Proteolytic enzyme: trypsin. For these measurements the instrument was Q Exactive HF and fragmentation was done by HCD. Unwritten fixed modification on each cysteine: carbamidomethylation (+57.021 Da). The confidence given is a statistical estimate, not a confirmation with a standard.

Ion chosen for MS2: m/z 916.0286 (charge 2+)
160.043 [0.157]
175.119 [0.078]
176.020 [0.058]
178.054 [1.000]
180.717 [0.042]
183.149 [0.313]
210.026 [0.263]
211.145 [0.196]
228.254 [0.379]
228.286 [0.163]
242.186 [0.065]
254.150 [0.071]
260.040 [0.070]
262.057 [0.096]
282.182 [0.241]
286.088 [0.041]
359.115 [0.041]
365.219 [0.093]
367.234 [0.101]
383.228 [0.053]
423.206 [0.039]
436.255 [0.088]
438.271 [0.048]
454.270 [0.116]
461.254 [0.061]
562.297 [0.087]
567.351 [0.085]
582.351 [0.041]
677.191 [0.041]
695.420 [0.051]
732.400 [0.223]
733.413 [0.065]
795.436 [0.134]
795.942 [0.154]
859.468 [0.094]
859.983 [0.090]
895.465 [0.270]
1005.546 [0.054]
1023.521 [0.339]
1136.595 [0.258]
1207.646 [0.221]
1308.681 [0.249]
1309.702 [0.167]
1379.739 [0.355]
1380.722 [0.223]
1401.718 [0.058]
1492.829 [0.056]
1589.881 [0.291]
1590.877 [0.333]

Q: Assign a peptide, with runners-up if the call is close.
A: IKPIATALQYGLTQTGR (confident)

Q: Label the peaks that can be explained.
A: y13 at 1379.739, y9 at 1023.521, y15+i at 1590.877, y15 at 1589.881, y8 at 895.465, y10 at 1136.595, y12 at 1308.681, int PIA at 282.182, y7 at 732.400, y11 at 1207.646, y15(2+)+i at 795.942, y15(2+) at 795.436, y16(2+) at 859.468, y5 at 562.297, int PIATAL at 567.351, y1 at 175.119, b2 at 242.186, y4 at 461.254, y14 at 1492.829, int PIAT at 383.228

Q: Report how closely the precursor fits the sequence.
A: From the calculated m/z, 916.0254, an error of +3.4 ppm follows.

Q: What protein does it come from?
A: Fatty acid synthase (LOC112463257, A0A6J1QTV7, Temnothorax curvispinosus), residues 2156 to 2172; number of other genes with the same peptide: 1.